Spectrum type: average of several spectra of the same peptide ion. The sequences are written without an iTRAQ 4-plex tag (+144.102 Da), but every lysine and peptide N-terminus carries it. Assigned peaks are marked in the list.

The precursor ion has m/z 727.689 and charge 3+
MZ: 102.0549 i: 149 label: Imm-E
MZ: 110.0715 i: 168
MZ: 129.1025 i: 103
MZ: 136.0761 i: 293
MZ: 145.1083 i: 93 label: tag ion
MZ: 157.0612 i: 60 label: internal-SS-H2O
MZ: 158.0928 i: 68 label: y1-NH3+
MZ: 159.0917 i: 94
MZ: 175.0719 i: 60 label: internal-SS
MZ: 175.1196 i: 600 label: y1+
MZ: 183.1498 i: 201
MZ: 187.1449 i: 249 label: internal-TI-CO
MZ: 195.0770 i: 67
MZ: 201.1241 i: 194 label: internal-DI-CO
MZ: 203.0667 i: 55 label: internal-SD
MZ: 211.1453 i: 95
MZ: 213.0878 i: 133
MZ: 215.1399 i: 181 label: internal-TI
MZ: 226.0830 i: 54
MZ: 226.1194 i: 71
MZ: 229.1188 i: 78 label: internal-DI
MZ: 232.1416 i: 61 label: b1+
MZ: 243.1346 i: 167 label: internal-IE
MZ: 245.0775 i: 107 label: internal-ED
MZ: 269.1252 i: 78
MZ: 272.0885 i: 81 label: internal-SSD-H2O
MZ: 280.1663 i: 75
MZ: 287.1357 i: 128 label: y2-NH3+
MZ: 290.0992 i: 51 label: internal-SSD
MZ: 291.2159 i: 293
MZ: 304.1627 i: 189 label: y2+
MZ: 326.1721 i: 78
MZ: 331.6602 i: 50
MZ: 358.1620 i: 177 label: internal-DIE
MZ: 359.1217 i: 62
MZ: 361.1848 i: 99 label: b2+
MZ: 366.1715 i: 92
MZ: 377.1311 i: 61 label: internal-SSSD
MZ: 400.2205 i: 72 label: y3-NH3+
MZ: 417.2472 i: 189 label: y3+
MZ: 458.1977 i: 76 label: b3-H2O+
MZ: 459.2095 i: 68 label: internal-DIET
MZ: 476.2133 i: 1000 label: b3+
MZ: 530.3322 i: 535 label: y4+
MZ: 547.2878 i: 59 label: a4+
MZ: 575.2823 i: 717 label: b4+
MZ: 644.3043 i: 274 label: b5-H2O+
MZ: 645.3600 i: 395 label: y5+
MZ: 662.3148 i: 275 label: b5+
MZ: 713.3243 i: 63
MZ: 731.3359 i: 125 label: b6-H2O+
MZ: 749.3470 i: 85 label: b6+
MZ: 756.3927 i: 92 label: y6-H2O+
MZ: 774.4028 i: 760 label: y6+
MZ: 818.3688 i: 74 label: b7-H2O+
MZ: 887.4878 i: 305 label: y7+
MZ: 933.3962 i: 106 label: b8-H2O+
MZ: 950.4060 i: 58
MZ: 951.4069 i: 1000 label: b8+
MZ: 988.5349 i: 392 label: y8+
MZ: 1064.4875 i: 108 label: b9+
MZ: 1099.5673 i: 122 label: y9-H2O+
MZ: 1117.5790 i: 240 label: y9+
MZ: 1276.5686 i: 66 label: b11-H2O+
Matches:
#1 SEDVSSSDIETIEDIIER: 99%
Chemical formula: C87[13C]3H149N22[15N]O39 | Calculated monoisotopic mass: 2180.0454 Da

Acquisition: Taxonomy: Plasmodium falciparum. The spectra were recorded with HCD fragmentation.